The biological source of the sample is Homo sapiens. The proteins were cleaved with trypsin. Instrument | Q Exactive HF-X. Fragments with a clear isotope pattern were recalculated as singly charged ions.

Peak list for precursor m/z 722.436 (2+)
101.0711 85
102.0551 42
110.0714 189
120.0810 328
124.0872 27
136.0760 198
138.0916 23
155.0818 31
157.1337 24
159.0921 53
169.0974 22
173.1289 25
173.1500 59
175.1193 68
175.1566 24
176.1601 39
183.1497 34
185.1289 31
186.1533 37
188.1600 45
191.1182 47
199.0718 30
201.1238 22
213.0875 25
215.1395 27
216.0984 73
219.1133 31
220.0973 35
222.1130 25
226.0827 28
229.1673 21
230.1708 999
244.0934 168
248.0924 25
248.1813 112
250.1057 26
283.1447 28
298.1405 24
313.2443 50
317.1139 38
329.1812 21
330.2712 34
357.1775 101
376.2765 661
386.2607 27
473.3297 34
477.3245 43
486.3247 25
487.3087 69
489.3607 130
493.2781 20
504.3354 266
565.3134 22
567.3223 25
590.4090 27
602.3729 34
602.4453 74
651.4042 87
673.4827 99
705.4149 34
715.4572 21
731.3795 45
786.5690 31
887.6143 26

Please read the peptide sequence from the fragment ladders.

In neutral form, the 2+ precursor at m/z 722.436 has a mass of 1442.857 Da.

y series (read from the C-terminus; start 19.018, water plus a proton):
y1 376.2765: +357.2587 = K(+229.16)
y2 489.3607: +113.0842 = L/I
y3 602.4453: +113.0846 = L/I
y4 673.4827: +71.0374 = A
y5 786.5690: +113.0863 = L/I
y6 887.6143: +101.0453 = T
From: last y ion; to: whole peptide (MH+); difference: 556.25 = an open gap

b series, N-terminal end first, starting from the mass of a proton (1.007):
b2 244.0934: +243.0861 = possibly D + Q, or E + N, or G + W
b3 357.1775: +113.0841 = L/I

Joining the ladders at b 357.1775 and y 887.6143: 200.08 = possibly A + E

That gives <gap 243.0861>L<gap 200.08>TLALLK[+229.1629]; these steps do not settle the rest. L = Leu or Ile.

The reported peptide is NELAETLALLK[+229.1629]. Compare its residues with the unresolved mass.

The gap of 243.0861 is NE, calculated 243.086.
The gap of 200.08 is AE, calculated 200.080.
Total: 1442.855 Da calculated, 1442.857 Da from the precursor.

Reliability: almost certain
Peaks accounted for: immonium E at 102.06; a2 at 216.10; b2-18 at 226.08; cleaved tag at 230.17; b2 at 244.09; a3 at 329.18; b3 at 357.18; y1 at 376.28; y2 at 489.36; y3 at 602.45; y4 at 673.48; y5 at 786.57; y6 at 887.61